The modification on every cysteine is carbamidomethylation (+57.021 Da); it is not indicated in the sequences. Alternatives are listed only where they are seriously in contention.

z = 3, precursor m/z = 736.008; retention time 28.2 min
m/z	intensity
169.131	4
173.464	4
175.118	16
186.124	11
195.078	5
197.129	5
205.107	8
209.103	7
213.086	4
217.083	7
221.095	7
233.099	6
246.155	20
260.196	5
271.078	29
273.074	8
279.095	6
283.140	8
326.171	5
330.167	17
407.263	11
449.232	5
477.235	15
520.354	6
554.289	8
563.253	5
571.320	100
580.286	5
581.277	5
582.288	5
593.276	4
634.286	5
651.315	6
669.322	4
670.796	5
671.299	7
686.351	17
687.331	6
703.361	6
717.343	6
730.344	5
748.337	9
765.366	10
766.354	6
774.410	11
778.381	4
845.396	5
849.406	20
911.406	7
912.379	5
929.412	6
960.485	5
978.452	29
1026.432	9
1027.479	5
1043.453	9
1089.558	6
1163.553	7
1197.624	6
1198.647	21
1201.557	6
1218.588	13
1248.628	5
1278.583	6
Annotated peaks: 571.320: y5, 978.452: y8, 246.155: y2, 849.406: y7, 686.351: y6, 175.118: y1, 186.124: internal GK, 765.366: b6, 748.337: b6-NH3, 1043.453: b8, 1026.432: b8-NH3, 554.289: y5-NH3, 1163.553: y10, 911.406: b7-NH3, 671.299: b11-NH3++ isotope, 1278.583: y11, 651.315: b5, 279.095: internal YD, 326.171: internal PVE, 580.286: b4, 582.288: y10++, 670.796: b11-NH3++, 197.129: internal PV, 634.286: b5-NH3, 730.344: precursor-NH3+++, 563.253: b4-NH3, 669.322: y6-NH3, 213.086: internal DP
ID: (+26.02)-KFYDANYDGKEYDPVEAR
Estimated probability: 90%
PTMs: an acetaldehyde adduct on the N-terminus | Calculated mass: 2205.0015 Da | Share of listed intensity explained: 55% | Backbone bonds with an ion: 11 of 17 | Precursor neutral mass: 2205.002 Da

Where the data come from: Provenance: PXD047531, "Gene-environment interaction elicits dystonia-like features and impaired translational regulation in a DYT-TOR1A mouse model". Organism: Mus musculus. Conditions of this sample: material: cerebral cortex; treatment: naive (no nerve injury); fraction: 5. Protease: trypsin. The peptide ions were fragmented by HCD; the mass spectrometer was Orbitrap Fusion.